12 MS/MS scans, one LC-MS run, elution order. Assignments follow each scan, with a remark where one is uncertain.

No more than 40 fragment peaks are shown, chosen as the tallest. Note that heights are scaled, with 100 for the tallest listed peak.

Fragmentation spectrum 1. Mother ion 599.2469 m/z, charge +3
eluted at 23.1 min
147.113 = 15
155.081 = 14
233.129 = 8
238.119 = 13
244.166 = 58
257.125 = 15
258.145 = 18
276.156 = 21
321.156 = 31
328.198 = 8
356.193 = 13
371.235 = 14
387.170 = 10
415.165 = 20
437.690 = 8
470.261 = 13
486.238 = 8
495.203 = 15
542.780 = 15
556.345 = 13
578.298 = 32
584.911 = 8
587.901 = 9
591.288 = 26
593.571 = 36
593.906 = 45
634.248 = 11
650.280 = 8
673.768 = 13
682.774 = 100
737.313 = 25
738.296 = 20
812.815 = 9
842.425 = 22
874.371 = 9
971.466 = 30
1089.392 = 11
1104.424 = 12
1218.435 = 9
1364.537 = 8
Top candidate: (+43.01)-KMEPYDDHSNMEEK (confidence 90%)
Modified residues: carbamylation on the N-terminus; Theoretical neutral mass: 1794.7189 Da; Share of listed intensity explained: 51%; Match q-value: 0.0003; Protein: HAUS augmin-like complex subunit 6 (HAUS6, Q7Z4H7); Residues: 217-230; Organism: Homo sapiens
Matched peaks:
- 147.113: y1
- 276.156: y2
- 650.280: y5
- 737.313: y6
- 874.371: y7
- 437.690: y7^2+
- 495.203: y8^2+
- 1104.424: y9
- 634.248: y10^2+
- 1364.537: y11
- 682.774: y11^2+
- 812.815: y13^2+
- 258.145: y2-H2O
- 673.768: y11-H2O^2+
- 738.296: y12-H2O^2+
- 415.165: b3-NH3
- 593.571: precursor-NH3^3+
- 593.906: precursor-NH3^3+ isotope

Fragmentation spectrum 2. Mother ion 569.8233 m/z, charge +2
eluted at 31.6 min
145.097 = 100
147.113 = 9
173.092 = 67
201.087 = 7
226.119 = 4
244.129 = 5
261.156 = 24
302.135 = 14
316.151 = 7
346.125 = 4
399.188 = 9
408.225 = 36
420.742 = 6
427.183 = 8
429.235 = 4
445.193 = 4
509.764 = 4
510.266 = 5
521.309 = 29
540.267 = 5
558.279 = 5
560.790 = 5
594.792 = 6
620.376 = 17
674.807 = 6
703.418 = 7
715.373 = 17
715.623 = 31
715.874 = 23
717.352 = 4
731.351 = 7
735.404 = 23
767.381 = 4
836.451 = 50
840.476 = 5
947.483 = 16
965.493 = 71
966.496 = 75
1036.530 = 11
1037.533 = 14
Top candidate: ANLHALIQMK (confidence 40%)
Matched peaks:
- 147.113: y1
- 703.418: y6
- 840.476: y7
- 420.742: y7^2+

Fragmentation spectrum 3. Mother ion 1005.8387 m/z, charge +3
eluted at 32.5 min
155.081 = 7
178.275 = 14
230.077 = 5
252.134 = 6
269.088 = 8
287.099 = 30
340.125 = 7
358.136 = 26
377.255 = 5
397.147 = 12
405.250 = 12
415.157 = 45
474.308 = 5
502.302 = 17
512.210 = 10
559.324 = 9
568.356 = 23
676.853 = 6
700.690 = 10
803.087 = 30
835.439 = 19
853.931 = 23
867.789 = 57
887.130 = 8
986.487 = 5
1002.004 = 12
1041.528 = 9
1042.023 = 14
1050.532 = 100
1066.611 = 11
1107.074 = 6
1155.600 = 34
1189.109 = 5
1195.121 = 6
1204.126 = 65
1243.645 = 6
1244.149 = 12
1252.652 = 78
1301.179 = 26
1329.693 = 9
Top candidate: (+43.01)-GEGAGPPPPLPPAQPGAEGGGDRGLGDRPAPK (confidence 40%)
Matched peaks:
- 568.356: y5
- 1066.611: y10
- 676.853: y14^2+
- 853.931: y18^2+
- 1002.004: y21^2+
- 1050.532: y22^2+
- 1107.074: y23^2+
- 1155.600: y24^2+
- 1204.126: y25^2+
- 1252.652: y26^2+
- 1301.179: y27^2+
- 1329.693: y28^2+
- 230.077: b2
- 287.099: b3
- 358.136: b4
- 415.157: b5
- 512.210: b6
- 1041.528: y22-H2O^2+
- 1042.023: y22-NH3^2+
- 1195.121: y25-H2O^2+
- 1243.645: y26-H2O^2+
- 1244.149: y26-NH3^2+
- 269.088: b3-H2O
- 340.125: b4-H2O
- 397.147: b5-H2O
- 155.081: int(GP)
- 252.134: int(GPP)
- 405.250: int(PPPL)
- 502.302: int(PPPPL)

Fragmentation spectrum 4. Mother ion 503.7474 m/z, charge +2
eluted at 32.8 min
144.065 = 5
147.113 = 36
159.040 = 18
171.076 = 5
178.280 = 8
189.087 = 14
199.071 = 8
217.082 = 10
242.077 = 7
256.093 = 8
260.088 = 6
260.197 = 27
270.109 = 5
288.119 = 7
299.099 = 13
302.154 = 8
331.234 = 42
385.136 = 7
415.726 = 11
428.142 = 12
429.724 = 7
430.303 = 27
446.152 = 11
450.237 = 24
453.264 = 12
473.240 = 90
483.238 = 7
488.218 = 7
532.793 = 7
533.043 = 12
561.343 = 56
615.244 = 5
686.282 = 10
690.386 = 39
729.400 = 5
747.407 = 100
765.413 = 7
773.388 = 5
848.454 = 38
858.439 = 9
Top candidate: (+43.01)-DTGEMVALK (confidence 90%)
Modified residues: carbamylation on the N-terminus; Theoretical neutral mass: 1005.4801 Da; Share of listed intensity explained: 64%; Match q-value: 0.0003
Matched peaks:
- 147.113: y1
- 260.197: y2
- 331.234: y3
- 430.303: y4
- 561.343: y5
- 690.386: y6
- 747.407: y7
- 848.454: y8
- 159.040: b1
- 260.088: b2
- 446.152: b4
- 729.400: y7-H2O
- 415.726: y8-H2O^2+
- 242.077: b2-H2O
- 299.099: b3-H2O
- 428.142: b4-H2O
- 270.109: int(TGE-H2O)
- 288.119: int(TGE)
- 302.154: int(MVA)

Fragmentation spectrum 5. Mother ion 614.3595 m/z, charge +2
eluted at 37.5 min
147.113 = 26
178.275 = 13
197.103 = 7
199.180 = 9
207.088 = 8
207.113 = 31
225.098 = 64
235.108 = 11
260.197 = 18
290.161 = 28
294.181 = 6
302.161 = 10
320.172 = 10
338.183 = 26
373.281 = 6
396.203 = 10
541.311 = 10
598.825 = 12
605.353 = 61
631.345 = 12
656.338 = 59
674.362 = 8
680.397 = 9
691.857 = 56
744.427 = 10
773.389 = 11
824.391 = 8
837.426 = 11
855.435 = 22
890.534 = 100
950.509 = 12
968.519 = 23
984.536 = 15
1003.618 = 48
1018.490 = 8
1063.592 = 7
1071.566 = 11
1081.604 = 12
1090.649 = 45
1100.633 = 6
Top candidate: HSLPLGSYLLK (confidence 99%)
Modified residues: none; Theoretical neutral mass: 1226.7023 Da; Share of listed intensity explained: 56%; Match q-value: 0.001
Matched peaks:
- 147.113: y1
- 260.197: y2
- 373.281: y3
- 680.397: y6
- 890.534: y8
- 1003.618: y9
- 1090.649: y10
- 225.098: b2
- 338.183: b3
- 855.435: b8
- 968.519: b9
- 1081.604: b10
- 541.311: b10^2+
- 207.088: b2-H2O
- 320.172: b3-H2O
- 674.362: b7-H2O
- 837.426: b8-H2O
- 950.509: b9-H2O
- 1063.592: b10-H2O
- 197.103: a2
- 631.345: int(PLGSYL)

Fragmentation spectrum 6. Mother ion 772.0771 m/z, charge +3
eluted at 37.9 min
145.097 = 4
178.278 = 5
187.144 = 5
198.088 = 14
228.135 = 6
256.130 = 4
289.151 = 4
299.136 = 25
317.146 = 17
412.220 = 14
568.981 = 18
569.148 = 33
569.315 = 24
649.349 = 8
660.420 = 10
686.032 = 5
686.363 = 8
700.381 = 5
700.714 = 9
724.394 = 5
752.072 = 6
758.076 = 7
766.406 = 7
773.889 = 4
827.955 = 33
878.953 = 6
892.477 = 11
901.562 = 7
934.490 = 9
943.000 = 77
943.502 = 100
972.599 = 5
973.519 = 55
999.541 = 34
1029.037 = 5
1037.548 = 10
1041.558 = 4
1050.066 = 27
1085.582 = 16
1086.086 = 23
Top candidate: (+43.01)-TATITEPRGNEEAQIFRPLK (confidence 40%)
Matched peaks:
- 660.420: y5
- 901.562: y7
- 972.599: y8
- 827.955: y14^2+
- 892.477: y15^2+
- 943.000: y16^2+
- 999.541: y17^2+
- 1050.066: y18^2+
- 700.381: y18^3+
- 1085.582: y19^2+
- 317.146: b3
- 934.490: y16-NH3^2+
- 1041.558: y18-NH3^2+
- 198.088: b2-H2O
- 299.136: b3-H2O
- 412.220: b4-H2O
- 289.151: a3
- 766.406: precursor-NH3^3+
- 700.714: y18^3+ isotope
- 943.502: y16^2+ isotope
- 1086.086: y19^2+ isotope

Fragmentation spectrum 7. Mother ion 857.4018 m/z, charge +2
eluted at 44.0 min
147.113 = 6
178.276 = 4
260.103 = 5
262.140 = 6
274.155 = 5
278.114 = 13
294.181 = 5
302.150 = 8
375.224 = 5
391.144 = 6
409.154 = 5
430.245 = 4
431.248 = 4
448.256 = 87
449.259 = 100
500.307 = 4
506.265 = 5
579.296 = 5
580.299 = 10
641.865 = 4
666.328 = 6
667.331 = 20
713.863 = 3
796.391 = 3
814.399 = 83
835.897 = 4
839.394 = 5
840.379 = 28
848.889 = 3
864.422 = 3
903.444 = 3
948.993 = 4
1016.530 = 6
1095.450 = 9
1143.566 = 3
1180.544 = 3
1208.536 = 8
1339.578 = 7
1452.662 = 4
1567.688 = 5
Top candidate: (+43.01)-EDYSRC(+57.02)LQIMLDK (confidence 35%)
Matched peaks:
- 147.113: y1
- 262.140: y2
- 375.224: y3
- 506.265: y4
- 713.863: y11^2+
- 1095.450: b8
- 1208.536: b9
- 1339.578: b10
- 1452.662: b11
- 1567.688: b12
- 580.299: y9-NH3^2+
- 1180.544: a9
- 848.889: precursor-NH3^2+

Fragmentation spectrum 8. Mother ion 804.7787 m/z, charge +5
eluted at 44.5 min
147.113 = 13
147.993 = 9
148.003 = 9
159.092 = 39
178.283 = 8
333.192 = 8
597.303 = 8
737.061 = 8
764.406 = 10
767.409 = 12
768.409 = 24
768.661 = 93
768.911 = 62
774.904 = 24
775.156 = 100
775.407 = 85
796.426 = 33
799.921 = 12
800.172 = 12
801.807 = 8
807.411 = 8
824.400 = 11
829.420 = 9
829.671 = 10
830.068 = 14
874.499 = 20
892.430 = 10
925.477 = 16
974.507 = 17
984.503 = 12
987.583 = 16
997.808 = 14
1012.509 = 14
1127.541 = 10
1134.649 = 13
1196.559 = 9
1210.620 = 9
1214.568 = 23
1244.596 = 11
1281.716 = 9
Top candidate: SDFAAATHPRAFYLSKPDETPNAWMSDSGTGLTYWK via the M+1 peak (confidence 85%)
Modified residues: none; Theoretical neutral mass: 4017.8632 Da; Share of listed intensity explained: 24%; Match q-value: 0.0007; Protein: M-phase phosphoprotein 9 (MPHOSPH9, Q99550); Residues: 333-368; Organism: Homo sapiens
Matched peaks:
- 147.113: y1
- 333.192: y2
- 597.303: y4
- 767.409: y6
- 925.477: y8
- 1012.509: y9
- 1127.541: y10
- 1214.568: y11
- 1244.596: b23^2+
- 830.068: b23^3+
- 1196.559: y11-H2O
- 159.092: immonium W
- 768.409: y6 isotope

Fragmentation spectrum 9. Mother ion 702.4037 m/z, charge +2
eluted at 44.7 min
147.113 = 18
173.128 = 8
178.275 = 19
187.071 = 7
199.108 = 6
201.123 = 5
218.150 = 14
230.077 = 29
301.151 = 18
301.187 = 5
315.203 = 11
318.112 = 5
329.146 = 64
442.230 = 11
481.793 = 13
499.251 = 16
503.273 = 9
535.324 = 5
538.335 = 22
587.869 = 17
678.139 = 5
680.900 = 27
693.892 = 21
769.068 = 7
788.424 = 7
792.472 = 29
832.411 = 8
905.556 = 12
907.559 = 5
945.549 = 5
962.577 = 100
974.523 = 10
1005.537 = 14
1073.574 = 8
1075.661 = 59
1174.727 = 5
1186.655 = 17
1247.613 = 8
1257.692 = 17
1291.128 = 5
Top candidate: (+43.01)-GEVLGITRFGLAK (confidence 90%)
Modified residues: carbamylation on the N-terminus; Theoretical neutral mass: 1402.7932 Da; Share of listed intensity explained: 76%; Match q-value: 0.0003
Matched peaks:
- 147.113: y1
- 218.150: y2
- 535.324: y5
- 792.472: y7
- 905.556: y8
- 962.577: y9
- 481.793: y9^2+
- 1075.661: y10
- 538.335: y10^2+
- 1174.727: y11
- 587.869: y11^2+
- 230.077: b2
- 329.146: b3
- 442.230: b4
- 499.251: b5
- 1073.574: b10
- 1186.655: b11
- 1257.692: b12
- 201.123: y2-NH3
- 945.549: y9-NH3
- 301.151: a3
- 693.892: precursor-NH3^2+

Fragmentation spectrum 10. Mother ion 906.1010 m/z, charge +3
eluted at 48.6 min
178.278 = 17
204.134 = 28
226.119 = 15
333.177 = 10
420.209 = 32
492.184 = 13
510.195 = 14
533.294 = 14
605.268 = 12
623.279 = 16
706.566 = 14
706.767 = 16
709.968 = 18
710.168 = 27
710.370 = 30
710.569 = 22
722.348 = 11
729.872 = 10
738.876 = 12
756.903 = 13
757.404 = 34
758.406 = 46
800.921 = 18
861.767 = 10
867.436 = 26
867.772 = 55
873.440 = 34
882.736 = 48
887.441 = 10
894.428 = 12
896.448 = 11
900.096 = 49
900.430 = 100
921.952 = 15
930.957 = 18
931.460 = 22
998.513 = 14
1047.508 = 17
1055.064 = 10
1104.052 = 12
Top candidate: EQDHLVEEVARAVLSDS(+79.97)PQLSEGK (confidence 60%) or EQDHLVEEVARAVLS(+79.97)DSPQLSEGK (confidence 25%)
Protein: HAUS augmin-like complex subunit 6 (HAUS6, Q7Z4H7); Residues: 536-559; Organism: Homo sapiens
Matched peaks (top candidate):
- 204.134: y2
- 333.177: y3
- 420.209: y4
- 533.294: y5
- 758.406: y7
- 1047.508: y19^2+
- 1104.052: y20^2+
- 510.195: b4
- 623.279: b5
- 722.348: b6
- 738.876: b13^2+
- 896.448: b16^2+
- 998.513: y19-H3PO4^2+
- 1055.064: y20-H3PO4^2+
- 492.184: b4-H2O
- 605.268: b5-H2O
- 729.872: b13-H2O^2+
- 887.441: b16-H2O^2+
- 930.957: b17-H3PO4^2+
- 873.440: precursor-H3PO4^3+
- 900.096: precursor-H2O^3+
- 900.430: precursor-NH3^3+
- 226.119: int(PQ)
- 931.460: b17-H3PO4^2+ isotope

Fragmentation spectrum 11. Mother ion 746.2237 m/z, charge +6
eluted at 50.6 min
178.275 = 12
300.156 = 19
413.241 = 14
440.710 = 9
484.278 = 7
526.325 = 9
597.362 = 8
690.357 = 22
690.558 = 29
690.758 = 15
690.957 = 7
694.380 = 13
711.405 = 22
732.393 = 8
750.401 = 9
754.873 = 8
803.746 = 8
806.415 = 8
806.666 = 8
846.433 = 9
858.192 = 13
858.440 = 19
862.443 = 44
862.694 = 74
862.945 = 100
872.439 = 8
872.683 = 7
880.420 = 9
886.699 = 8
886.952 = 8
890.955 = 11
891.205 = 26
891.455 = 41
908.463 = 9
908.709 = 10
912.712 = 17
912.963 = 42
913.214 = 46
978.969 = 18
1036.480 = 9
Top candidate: LGEILANLSNPQLRSQAEQC(+57.02)GTLIRSIPTMLSVHAEQMHK via the M+1 peak (confidence 90%)
Modified residues: carbamidomethylation on C20; Theoretical neutral mass: 4470.2934 Da; Share of listed intensity explained: 18%; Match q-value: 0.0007; Protein: Mediator of RNA polymerase II transcription subunit 24 (MED24, O75448); Residues: 199-238; Organism: Homo sapiens
Matched peaks:
- 880.420: y7
- 440.710: y7^2+
- 754.873: y13^2+
- 750.401: y20^3+
- 803.746: y21^3+
- 846.433: y22^3+
- 300.156: b3
- 413.241: b4
- 526.325: b5
- 597.362: b6
- 711.405: b7
- 694.380: b7-NH3

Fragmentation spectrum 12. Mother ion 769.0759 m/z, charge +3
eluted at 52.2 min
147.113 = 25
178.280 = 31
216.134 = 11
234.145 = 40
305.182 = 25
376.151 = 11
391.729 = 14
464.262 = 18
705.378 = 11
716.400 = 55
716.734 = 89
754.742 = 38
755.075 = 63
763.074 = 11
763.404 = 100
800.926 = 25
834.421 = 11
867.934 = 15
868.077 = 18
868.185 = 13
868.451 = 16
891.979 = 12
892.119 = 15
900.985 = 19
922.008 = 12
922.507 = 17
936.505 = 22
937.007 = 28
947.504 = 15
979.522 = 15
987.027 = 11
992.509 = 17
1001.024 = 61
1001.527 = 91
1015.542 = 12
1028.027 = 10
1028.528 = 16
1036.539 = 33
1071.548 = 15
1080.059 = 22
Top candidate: unassigned

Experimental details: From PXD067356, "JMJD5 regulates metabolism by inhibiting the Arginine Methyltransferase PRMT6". Species listed for the study: Homo sapiens and Mus musculus. Recorded for this sample: genotype: JMJD5 catalytically dead mutant. Peptides were generated by digestion with trypsin. For these measurements the instrument was Orbitrap Fusion Lumos and fragmentation was done by HCD.